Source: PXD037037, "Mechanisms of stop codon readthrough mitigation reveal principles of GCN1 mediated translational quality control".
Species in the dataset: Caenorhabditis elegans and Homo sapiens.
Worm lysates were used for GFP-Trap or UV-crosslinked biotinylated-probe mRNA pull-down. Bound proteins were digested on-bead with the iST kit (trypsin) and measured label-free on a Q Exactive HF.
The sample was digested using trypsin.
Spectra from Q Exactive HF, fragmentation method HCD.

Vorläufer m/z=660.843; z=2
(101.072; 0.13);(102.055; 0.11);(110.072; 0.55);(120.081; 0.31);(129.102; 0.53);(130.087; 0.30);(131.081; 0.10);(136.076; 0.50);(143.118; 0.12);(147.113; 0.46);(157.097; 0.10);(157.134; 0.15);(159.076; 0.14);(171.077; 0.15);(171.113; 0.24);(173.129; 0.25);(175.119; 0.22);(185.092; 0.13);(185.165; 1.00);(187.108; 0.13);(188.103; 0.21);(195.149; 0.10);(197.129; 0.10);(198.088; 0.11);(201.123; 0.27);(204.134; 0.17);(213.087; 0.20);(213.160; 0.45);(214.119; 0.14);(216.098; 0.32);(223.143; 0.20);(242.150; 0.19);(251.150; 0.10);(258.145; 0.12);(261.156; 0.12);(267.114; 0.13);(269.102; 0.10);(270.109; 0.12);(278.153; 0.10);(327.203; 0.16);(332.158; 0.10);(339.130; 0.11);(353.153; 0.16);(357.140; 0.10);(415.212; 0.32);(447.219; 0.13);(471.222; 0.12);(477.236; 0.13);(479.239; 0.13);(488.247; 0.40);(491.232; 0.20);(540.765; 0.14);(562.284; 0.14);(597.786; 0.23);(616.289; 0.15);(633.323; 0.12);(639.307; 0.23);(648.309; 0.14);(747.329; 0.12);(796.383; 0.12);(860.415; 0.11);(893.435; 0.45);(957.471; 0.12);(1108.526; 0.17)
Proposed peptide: IVNTPYAFHMK
ID confidence: confident, 99%
Chemical formula: C62H93N15O15S
Calculated mass: 1319.6696 Da
Cleavages seen: 9 of 10
Source protein: Transmembrane 9 superfamily member (CELE_ZK858.6, B3WFW5)
Organism: Caenorhabditis elegans
Order not fixed by the main ion series: I1-V2
Fragment ions: 147.113 (y_1); 278.153 (y_2); 415.212 (y_3); 562.284 (y_4); 633.323 (y_5); 796.383 (y_6); 893.435 (y_7); 447.219 (y_7++); 1108.526 (y_9); 213.160 (b_2); 327.203 (b_3); 129.102 (y_1-H2O); 130.087 (y_1-NH3); 616.289 (y_5-NH3); 195.149 (b_2-H2O); 185.165 (a_2); 188.103 (internal-NT-CO); 198.088 (internal-NT-H2O); 214.119 (internal-VN); 216.098 (internal-NT); 332.158 (internal-PYA); 747.329 (internal-PYAFHM); 110.072 (Imm-H); 120.081 (Imm-F); 136.076 (Imm-Y)